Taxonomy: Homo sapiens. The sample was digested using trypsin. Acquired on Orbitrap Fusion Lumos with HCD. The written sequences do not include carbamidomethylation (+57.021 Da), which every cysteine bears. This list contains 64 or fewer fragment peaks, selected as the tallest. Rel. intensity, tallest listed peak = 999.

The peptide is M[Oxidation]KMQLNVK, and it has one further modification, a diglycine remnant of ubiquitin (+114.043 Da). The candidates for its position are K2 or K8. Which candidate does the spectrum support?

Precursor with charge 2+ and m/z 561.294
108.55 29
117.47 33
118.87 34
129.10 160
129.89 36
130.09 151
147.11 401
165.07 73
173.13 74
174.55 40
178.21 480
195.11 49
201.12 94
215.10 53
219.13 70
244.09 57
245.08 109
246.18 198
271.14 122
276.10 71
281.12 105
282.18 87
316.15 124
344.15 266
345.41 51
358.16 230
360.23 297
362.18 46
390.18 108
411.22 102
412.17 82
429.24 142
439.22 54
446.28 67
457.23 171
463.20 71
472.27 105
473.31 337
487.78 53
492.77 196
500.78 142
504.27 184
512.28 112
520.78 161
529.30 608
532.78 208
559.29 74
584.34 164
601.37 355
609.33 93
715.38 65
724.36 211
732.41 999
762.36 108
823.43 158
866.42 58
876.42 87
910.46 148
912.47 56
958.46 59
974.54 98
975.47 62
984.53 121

On the basis of y1 at 147.11, y5 at 601.37 and y6 at 732.41, the site that fits is K2, not K8. The modification sits at K2, so the peptide is M[Oxidation]K[GG]MQLNVK.

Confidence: 99%
What each peak is: {"y1-18": 129.10, "y1-17": 130.09, "y1": 147.11, "y2": 246.18, "y3": 360.23, "a2": 362.18, "b2": 390.18, "y4": 473.31, "y7^2+": 487.78, "p-64^2+": 529.30, "y5-17": 584.34, "y5": 601.37, "y6-17": 715.38, "y6": 732.41, "b5": 762.36, "b6": 876.42, "b7-17": 958.46, "y7": 974.54, "b7": 975.47}